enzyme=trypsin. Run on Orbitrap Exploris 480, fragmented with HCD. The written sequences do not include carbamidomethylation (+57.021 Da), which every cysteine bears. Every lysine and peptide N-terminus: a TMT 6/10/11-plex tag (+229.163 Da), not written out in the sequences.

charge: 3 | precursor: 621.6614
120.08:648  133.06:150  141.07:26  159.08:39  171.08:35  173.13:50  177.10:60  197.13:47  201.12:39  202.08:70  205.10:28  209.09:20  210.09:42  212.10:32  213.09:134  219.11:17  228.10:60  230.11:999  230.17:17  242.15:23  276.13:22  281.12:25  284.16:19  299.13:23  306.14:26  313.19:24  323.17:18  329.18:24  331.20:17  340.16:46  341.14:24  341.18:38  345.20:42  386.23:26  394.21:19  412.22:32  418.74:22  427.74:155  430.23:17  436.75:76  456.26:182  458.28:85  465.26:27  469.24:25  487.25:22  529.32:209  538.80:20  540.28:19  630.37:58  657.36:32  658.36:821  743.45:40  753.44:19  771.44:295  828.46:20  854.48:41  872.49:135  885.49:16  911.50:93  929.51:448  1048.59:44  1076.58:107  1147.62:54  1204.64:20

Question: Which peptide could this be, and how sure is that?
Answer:
  DLAEITGFAGTSLQPN [99%]

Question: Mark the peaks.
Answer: F immonium 120.08; y1+ 133.06; int. TG-H2O 141.07; int. TG 159.08; int. SL-CO 173.13; int. GF-CO 177.10; int. SL 201.12; int. GF 205.10; y2-H2O+ 212.10; y2-NH3+ 213.09; int. FA 219.11; y2+ 230.11; cleaved tag 230.17; int. LQ 242.15; int. GFA 276.13; int. TGF 306.14; int. SLQ 329.18; y3-H2O+ 340.16; y3-NH3+ 341.14; b1+ 345.20; int. TSLQ 430.23; b2+ 458.28; b3+ 529.32; y5-H2O+ 540.28; a4+ 630.37; b4+ 658.36; a5+ 743.45; b5-H2O+ 753.44; b5+ 771.44; b6-H2O+ 854.48; b6+ 872.49; b7-H2O+ 911.50; b7+ 929.51; a8+ 1048.59; b8+ 1076.58; b9+ 1147.62; b10+ 1204.64

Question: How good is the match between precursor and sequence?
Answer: Taking 621.6614 as the calculated m/z, the error equals 0.0 ppm.

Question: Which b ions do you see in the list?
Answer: b1, b2, b3, b4, b5, b6, b7, b8, b9 and b10.

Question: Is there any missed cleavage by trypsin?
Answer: Count: 0.